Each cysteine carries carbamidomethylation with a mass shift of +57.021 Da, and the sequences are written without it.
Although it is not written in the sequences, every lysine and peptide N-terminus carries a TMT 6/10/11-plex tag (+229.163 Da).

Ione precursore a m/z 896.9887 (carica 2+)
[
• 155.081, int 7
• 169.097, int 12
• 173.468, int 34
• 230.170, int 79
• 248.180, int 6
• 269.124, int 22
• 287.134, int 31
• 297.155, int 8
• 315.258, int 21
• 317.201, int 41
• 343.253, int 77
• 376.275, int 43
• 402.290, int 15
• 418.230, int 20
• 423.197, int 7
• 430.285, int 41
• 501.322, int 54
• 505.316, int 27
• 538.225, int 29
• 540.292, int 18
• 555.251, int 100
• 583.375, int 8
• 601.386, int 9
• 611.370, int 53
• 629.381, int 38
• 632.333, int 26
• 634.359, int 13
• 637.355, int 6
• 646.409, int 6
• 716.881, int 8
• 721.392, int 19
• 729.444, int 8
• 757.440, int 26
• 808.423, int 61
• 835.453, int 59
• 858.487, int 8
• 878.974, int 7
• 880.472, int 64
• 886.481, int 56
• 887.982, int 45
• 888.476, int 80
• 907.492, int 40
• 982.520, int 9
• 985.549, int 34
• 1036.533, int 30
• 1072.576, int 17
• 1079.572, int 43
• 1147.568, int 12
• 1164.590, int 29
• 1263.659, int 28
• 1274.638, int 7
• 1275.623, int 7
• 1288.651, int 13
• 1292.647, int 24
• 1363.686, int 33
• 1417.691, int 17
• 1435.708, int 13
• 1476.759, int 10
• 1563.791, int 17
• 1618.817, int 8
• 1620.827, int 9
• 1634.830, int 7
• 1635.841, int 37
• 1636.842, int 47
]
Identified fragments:
| m/z | ion |
|---|---|
| 376.275 | y1 |
| 505.316 | y2 |
| 634.359 | y3 |
| 721.392 | y4 |
| 808.423 | y5 |
| 907.492 | y6 |
| 1036.533 | y7 |
| 1164.590 | y8 |
| 1292.647 | y9 |
| 1363.686 | y10 |
| 1476.759 | y11 |
| 317.201 | b1 |
| 430.285 | b2 |
| 501.322 | b3 |
| 629.381 | b4 |
| 757.440 | b5 |
| 886.481 | b6 |
| 985.549 | b7 |
| 1072.576 | b8 |
| 1288.651 | b10 |
| 1417.691 | b11 |
| 1147.568 | y8-17 |
| 1274.638 | y9-18 |
| 1275.623 | y9-17 |
| 611.370 | b4-18 |
| 402.290 | a2 |
| 601.386 | a4 |
| 729.444 | a5 |
| 858.487 | a6 |
| 887.982 | precursor-18^2 |
| 888.476 | precursor-17^2 |
| 230.170 | whole tag |
Assignment: SLAQQEVSSEEK (0.99)
Modifications: only the fixed ones; Elemental formula: C70[13C]8H131N17[15N]2O28; Calculated mass: 1791.9620 Da; Precursor mass error: +0.5 ppm; Share of listed intensity explained: 55%; Bond coverage: 11 of 11; Protein: Uncharacterized protein (CTHT_0020530, G0S3C6); Protein positions: 954-965; Organism: Chaetomium thermophilum; Observed mass: 1791.963 Da; Residues whose order the peaks leave open: none

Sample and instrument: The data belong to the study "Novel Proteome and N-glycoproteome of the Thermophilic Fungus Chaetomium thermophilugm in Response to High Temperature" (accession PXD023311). Sampled organism(s): Thermochaetoides thermophila. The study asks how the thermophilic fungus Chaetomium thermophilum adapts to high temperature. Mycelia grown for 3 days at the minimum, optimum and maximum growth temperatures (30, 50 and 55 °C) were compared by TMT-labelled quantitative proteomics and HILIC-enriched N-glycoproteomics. Experimental condition: strain: CGMCC 3.17990; material: mycelium; medium: CCM medium; time: 3 days growth; temperature: 30, 50 and 55 °C mixed in one TMT set; fraction: 3. Proteins were proteolysed with trypsin. Instrument: Q Exactive Plus, HCD.